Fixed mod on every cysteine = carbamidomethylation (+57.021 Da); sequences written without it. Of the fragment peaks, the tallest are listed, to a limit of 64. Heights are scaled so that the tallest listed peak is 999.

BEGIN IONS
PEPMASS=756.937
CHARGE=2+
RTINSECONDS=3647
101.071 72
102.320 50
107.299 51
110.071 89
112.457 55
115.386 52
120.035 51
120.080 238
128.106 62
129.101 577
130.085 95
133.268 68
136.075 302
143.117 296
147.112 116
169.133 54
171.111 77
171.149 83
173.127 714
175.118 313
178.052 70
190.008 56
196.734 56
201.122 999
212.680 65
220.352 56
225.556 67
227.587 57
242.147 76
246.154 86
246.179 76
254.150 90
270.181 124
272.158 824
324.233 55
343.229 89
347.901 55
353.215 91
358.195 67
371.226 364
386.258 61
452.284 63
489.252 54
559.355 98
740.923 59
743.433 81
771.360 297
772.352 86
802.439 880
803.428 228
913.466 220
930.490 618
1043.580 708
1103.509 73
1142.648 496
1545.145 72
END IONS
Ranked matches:
#1 TVAVVLQGGETVLAR	99%
Modifications: none; Chemical formula: C66H117N19O21; Monoisotopic mass: 1511.8671 Da; Bond coverage: 9 of 14; Source protein: Hydrogenase (SCO1073, Q9K426); Residues whose order the peaks leave open: T1-V2, G8-E10, T11-L13
What each peak is: 101.071 (imm Q) | 143.117 (internal VA-CO) | 171.111 (internal VA) | 173.127 (a2) | 175.118 (y1) | 201.122 (b2) | 242.147 (internal LQ) | 246.154 (y2) | 254.150 (b3-H2O) | 270.181 (internal VAV) | 272.158 (b3) | 343.229 (a4) | 353.215 (b4-H2O) | 371.226 (b4) | 452.284 (b5-H2O) | 559.355 (y5) | 802.439 (y8) | 913.466 (y9-NH3) | 930.490 (y9) | 1043.580 (y10) | 1142.648 (y11)

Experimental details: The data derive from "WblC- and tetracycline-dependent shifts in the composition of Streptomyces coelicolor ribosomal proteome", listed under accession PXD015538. The biological source of the sample is Streptomyces coelicolor A3(2). Recorded for this sample: strain: A3(2); material: 70S ribosome fraction; genotype: wild type; treatment: untreated. The peptides result from digestion with trypsin. Precursors were fragmented using HCD; instrument: Q Exactive.